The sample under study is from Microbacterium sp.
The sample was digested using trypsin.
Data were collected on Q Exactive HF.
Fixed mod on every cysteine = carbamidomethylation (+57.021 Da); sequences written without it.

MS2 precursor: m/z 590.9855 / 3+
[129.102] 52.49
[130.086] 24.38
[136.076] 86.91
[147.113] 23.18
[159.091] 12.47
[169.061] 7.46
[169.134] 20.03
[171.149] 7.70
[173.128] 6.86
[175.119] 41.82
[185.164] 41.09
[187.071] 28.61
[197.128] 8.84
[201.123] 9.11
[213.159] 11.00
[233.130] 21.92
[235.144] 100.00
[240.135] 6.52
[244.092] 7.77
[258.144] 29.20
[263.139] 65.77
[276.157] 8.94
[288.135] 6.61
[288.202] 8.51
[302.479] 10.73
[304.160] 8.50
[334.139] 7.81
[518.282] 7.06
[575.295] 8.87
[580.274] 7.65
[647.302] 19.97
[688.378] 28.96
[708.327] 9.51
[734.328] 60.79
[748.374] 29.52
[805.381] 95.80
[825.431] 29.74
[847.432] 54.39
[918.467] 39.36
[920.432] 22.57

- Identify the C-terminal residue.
  K (lysine).

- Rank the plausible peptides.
  [Gln->pyro-Glu]-QIVHNIHVVTELEEK, probability 99%

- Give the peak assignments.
  847.432 is y7, 129.102 is y1-H2O, 825.431 is b7, 748.374 is y6, 258.144 is y2-H2O, 688.378 is b6, 130.086 is y1-NH3, 147.113 is y1, 276.157 is y2, 575.295 is b5, 197.128 is a2, 518.282 is y4
Likely interfering peptide: YVLPQFEER, charge 2, m/z 590.80; its peaks: 175.119 is y1, 263.139 is b2, 304.160 is y2, 580.274 is y4, 708.327 is y5, 805.381 is y6, 918.467 is y7